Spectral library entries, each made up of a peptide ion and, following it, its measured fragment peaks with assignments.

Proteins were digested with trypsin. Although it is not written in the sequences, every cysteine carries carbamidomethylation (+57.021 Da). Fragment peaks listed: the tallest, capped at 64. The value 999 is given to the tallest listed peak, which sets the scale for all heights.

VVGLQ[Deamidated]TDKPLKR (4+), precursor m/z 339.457
(102.055, 108) (110.071, 114) (116.071, 44) (120.081, 553)
(129.102, 627) (130.086, 51) (136.076, 87) (143.118, 999)
(146.060, 49) (147.112, 81) (157.097, 50) (158.092, 68)(y1-NH3)
(166.061, 51) (171.113, 218) (171.149, 426)(a2) (173.128, 112)
(175.119, 621)(y1) (183.055, 61) (195.087, 43) (199.144, 128)(b2)
(215.139, 46) (220.107, 70) (226.118, 255) (237.134, 213)
(244.129, 129) (249.123, 69) (256.165, 143)(b3) (257.180, 53)(y4++)
(277.118, 45) (294.156, 44) (303.213, 64)(y2) (304.161, 255)
(312.712, 48)(y5-NH3++) (321.226, 228)(y5++) (353.156, 63) (363.177, 43)
(378.739, 83)(y6++) (381.187, 82) (406.218, 47) (416.191, 45)
(416.297, 61)(y3) (424.229, 129) (429.263, 232)(y7++) (430.203, 79)
(434.214, 236) (451.229, 782) (452.226, 522) (460.287, 64)
(466.239, 72) (475.774, 127) (484.779, 388)(y8-H2O++) (493.784, 185)(y8++)
(496.323, 43)(y4-NH3) (507.255, 113) (507.293, 49) (513.350, 931)(y4)
(515.292, 50) (565.307, 91) (569.832, 54)(y10-H2O++) (578.837, 245)(y10++)
(641.444, 198)(y5) (705.375, 47) (756.472, 118)(y6) (857.518, 71)(y7)
How sure: 99%

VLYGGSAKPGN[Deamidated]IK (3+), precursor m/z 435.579
(110.072, 61) (120.081, 238) (129.102, 745)(y1-H2O) (130.086, 252)(y1-NH3)
(136.075, 999)(imm Y) (143.118, 111) (147.113, 466)(y1) (158.092, 57)
(169.133, 68) (173.128, 57) (175.119, 327) (183.149, 57)
(185.164, 908)(a2) (187.144, 75) (193.097, 81)(internal YG-CO) (199.180, 77)
(200.139, 70)(internal AK) (213.159, 216)(b2) (221.092, 133)(internal YG) (223.107, 56)
(233.132, 130) (242.185, 87)(y2-H2O) (246.156, 52) (249.159, 220)
(253.165, 67) (255.108, 79) (260.196, 656)(y2) (267.115, 53)
(270.108, 111)(internal PGN[Deamidated]) (273.119, 58)(internal GGSA) (274.187, 161) (278.113, 60)(internal YGG)
(328.690, 66) (350.684, 60) (355.197, 66) (383.191, 92)(internal PGN[Deamidated]I)
(398.202, 81)(internal KPGN[Deamidated]) (403.212, 59) (418.171, 62) (446.235, 62)
(464.245, 106) (465.255, 162)(y10++) (511.286, 93) (529.297, 513)(y5)
(546.787, 199)(y11++) (559.316, 53) (564.276, 68) (575.315, 81)
(595.359, 53) (596.357, 132) (603.323, 49)(y12++) (611.312, 172)
(613.291, 61) (643.387, 70) (656.372, 90) (657.392, 102)(y6)
(670.314, 208) (728.428, 74)(y7) (732.368, 60) (734.383, 87)
(833.377, 253) (872.484, 87)(y9) (929.503, 313)(y10) (946.460, 77)
How sure: 98%

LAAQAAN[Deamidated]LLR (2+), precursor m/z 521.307
(101.071, 126)(imm Q) (110.071, 126) (115.086, 117) (120.081, 598)
(129.102, 288) (130.086, 95) (136.075, 525) (143.081, 80)
(143.117, 173) (147.112, 160) (157.133, 357)(a2) (158.092, 75)(y1-NH3)
(159.076, 63) (169.133, 66) (171.112, 133) (173.128, 78)
(175.118, 486)(y1) (183.076, 110) (183.112, 114) (183.149, 97)
(185.128, 532)(b2) (185.164, 665) (187.143, 113) (193.096, 148)
(200.102, 225) (201.122, 100) (213.159, 244) (221.090, 86)
(228.133, 116) (233.164, 83) (237.122, 227) (242.149, 125)
(252.108, 105) (256.165, 109)(b3) (270.180, 231) (271.139, 118)(internal AAQ)
(288.201, 83)(y2) (313.222, 108) (341.217, 111) (345.223, 485)
(384.720, 112) (401.285, 462)(y3) (460.250, 94) (472.286, 290)
(516.312, 299)(y4) (531.286, 159) (587.349, 372)(y5) (602.323, 393)
(606.344, 128) (658.386, 662)(y6) (676.378, 66) (701.391, 319)
(741.366, 106) (759.375, 175) (762.387, 68) (769.418, 153)(y7-NH3)
(772.427, 83) (779.415, 82) (786.445, 195)(y7) (797.423, 71)
(816.480, 139) (829.450, 999) (857.481, 382)(y8) (928.518, 144)(y9)
How sure: 99%

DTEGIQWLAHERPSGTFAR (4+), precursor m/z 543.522
(101.071, 185)(imm Q) (102.055, 232)(imm E) (110.071, 245)(imm H) (120.081, 673)(imm F)
(129.102, 721) (130.050, 137) (130.086, 132) (136.075, 371)
(140.070, 458) (143.117, 228) (147.112, 215) (157.096, 185)
(157.133, 421) (159.091, 213)(imm W) (167.081, 121) (171.112, 129)
(173.128, 147) (175.118, 496)(y1) (185.091, 383) (185.128, 497)
(185.164, 193) (187.071, 228) (187.143, 151) (199.180, 732)
(201.086, 107) (201.123, 303) (203.102, 113) (213.086, 184)
(215.138, 129) (216.097, 113) (219.496, 156) (227.175, 377)
(228.133, 190) (229.118, 192) (298.211, 207) (314.170, 215)
(381.139, 122) (386.531, 113)(y10+++) (399.148, 115) (410.207, 114)(y11+++)
(416.260, 196) (446.241, 114)(y8++) (509.930, 115)(y13+++) (510.762, 237)(y9++)
(531.287, 231) (546.613, 452) (546.944, 759) (574.331, 162)
(575.312, 369) (579.292, 389)(y10++) (614.811, 973)(y11++) (644.370, 197)
(671.353, 785)(y12++) (674.381, 567) (735.376, 175)(y7) (764.392, 999)(y13++)
(772.429, 200) (773.448, 296) (819.909, 168)(y14-NH3++) (820.409, 189)(y14-NH3++ 13C)
(828.421, 419)(y14++) (859.460, 862) (902.493, 315) (973.535, 137)
How sure: 99%